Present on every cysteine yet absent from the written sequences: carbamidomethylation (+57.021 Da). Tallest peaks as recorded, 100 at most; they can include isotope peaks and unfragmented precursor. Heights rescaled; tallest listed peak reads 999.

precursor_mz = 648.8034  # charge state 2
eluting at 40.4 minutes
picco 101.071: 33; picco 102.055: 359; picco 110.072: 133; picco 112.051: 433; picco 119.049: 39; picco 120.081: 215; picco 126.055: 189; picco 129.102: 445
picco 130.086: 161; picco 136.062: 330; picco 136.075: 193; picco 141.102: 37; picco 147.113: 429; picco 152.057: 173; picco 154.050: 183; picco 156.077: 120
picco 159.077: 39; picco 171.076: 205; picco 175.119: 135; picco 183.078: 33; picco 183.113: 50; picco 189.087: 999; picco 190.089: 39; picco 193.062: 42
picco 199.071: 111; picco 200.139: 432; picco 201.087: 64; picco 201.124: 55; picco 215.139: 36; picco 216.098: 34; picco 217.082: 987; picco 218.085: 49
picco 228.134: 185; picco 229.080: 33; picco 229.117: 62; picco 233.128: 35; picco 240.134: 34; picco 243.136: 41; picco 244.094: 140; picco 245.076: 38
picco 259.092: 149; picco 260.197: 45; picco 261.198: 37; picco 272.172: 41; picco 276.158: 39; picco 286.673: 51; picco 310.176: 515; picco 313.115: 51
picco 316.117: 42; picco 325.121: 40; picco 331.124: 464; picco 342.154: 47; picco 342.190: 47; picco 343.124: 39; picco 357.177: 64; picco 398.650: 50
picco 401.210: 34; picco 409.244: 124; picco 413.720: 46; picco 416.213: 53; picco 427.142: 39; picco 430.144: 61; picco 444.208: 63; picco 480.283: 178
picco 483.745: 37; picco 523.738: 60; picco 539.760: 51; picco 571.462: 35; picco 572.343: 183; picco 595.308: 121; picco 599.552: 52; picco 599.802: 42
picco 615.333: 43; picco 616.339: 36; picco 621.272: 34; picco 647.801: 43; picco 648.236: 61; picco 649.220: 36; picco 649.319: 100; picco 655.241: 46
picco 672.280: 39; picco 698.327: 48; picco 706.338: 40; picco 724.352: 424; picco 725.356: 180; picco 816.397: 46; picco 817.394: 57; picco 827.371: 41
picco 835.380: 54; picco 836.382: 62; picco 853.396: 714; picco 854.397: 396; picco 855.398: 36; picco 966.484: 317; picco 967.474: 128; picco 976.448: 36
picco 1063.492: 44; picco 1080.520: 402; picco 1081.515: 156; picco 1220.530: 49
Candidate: SENLEEDAVYK, probability 99%
Modifications: none
Theoretical neutral mass: 1295.5881 Da
Precursor mass error: +3.2 ppm
Bond coverage: 9 of 10
From protein: Caspase-4 (CASP4, P49662)
Residues: 283-293
Observed mass: 1295.592 Da
Residues whose order the peaks leave open: S1-E2
Assignments:
y1	147.113
y2	310.176
y3	409.244
y4	480.283
y5	595.308
y6	724.352
y7	853.396
y8	966.484
y8++	483.745
y9	1080.520
b2	217.082
b3	331.124
b4	444.208
y1-H2O	129.102
y1-NH3	130.086
y6-H2O	706.338
y7-H2O	835.380
y9-NH3	1063.492
b2-H2O	199.071
b3-H2O	313.115
a2	189.087
a4	416.213
int NL-CO	200.139
int LE-CO	215.139
int EN-CO	216.098
int NL	228.134
int LE	243.136
int EN	244.094
int ED	245.076
int EE	259.092
int EDA	316.117
int ENL	357.177
immonium E	102.055
immonium Y	136.075
a2 iso1	190.089
b2 iso1	218.085
y6 iso1	725.356
y7 iso1	854.397
y7 iso2	855.398
y9 iso1	1081.515

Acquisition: Sample from Homo sapiens. Recorded for this sample: material: peripheral blood mononuclear cell nuclear extract; treatment: none (nuclear proteome); extract: nuclear extract, FASP digest; method: label-free, SAX fractionation; fraction: SAX pH 3. Fragmentation: HCD.